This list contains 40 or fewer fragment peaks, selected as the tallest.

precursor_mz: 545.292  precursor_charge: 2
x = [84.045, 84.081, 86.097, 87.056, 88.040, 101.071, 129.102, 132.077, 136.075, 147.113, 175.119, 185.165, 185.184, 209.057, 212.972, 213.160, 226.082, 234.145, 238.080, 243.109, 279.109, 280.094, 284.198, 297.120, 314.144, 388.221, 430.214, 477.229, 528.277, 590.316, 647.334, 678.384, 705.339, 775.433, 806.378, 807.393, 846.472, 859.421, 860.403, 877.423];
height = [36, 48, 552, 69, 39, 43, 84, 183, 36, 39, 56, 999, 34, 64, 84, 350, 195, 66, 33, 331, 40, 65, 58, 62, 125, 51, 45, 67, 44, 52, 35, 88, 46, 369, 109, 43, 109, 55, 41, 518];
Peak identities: -
Assignment: unidentified
Observed mass: 1088.569 Da

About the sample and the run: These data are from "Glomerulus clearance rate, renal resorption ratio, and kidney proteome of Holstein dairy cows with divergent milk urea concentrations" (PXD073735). Organism: Bos taurus. Sample conditions: strain: German Holstein; material: kidney cortex and medulla; medium: total mixed ration, 15% crude protein. The protease here was trypsin. The peptides were measured on Q Exactive HF.